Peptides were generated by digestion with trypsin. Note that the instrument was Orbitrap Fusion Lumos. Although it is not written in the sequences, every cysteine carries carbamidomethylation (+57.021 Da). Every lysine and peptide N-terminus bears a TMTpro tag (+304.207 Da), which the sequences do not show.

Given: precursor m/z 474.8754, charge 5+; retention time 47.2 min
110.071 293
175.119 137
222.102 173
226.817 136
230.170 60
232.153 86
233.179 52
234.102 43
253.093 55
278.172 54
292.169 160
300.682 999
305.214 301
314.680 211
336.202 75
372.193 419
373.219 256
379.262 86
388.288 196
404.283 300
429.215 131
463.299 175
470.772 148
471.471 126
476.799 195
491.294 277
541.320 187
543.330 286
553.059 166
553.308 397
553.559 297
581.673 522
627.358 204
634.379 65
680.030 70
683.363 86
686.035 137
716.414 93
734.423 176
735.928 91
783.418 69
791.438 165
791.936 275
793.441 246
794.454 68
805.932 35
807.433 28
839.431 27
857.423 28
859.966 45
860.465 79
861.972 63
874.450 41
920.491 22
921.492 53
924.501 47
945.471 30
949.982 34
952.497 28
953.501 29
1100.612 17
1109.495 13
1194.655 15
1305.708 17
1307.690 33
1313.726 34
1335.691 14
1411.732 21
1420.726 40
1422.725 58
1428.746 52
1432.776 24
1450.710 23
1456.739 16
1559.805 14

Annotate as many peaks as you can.
175.12,y1
373.22,y3
476.80,y5(2+)
541.32,y6(2+)
543.33,y8(3+)
581.67,y9(3+)
627.36,y10(3+)
491.29,b1
314.68,b2(2+)
372.19,b3(2+)
857.42,b4
429.22,b4(2+)
783.42,b7(2+)
463.30,a1
471.47,prec-NH3(5+)
110.07,Imm-H
305.21,cleaved tag

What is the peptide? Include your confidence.
WHDNKEFKPTR (99%)

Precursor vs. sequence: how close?
Calc. m/z 474.8758, error -0.8 ppm.